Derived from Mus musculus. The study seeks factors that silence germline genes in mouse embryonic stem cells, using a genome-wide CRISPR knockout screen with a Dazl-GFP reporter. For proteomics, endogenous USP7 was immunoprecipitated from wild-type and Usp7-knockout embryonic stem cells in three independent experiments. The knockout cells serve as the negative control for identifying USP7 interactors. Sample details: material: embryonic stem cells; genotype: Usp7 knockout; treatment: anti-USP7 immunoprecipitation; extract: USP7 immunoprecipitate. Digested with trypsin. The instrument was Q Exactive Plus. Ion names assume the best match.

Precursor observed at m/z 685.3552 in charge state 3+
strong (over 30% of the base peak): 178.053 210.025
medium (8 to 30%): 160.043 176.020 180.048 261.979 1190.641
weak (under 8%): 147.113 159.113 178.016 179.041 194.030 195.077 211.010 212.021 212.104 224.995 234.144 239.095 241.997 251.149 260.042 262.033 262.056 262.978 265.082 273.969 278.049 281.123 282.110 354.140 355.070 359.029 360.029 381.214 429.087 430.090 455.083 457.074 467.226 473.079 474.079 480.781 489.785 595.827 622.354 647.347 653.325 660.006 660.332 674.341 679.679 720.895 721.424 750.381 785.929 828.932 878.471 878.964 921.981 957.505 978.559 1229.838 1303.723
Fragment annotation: 147.113 -> y1 | 195.077 -> b2-NH3 | 212.104 -> b2 | 234.144 -> y2 | 281.123 -> b3-H2O | 282.110 -> b3-NH3 | 354.140 -> int SEH | 381.214 -> y3 | 467.226 -> b5-H2O | 480.781 -> y8-H2O^2 | 489.785 -> y8^2 | 595.827 -> y10^2 | 622.354 -> y5 | 679.679 -> parent-NH3^3 | 720.895 -> y12^2 | 721.424 -> y6 | 828.932 -> y14^2 | 878.471 -> y15^2 | 921.981 -> y16^2 | 978.559 -> y8 | 1190.641 -> y10 | 1303.723 -> y11
Possible sequences:
- NPSVSEHLPDEKVQLFSK (prob. 0.99)
Formula: C91H144N24O30; Precursor error: -2.1 ppm; Bond coverage: 12 of 17; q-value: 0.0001; Protein's organism: Mus musculus; Measured neutral mass: 2053.044 Da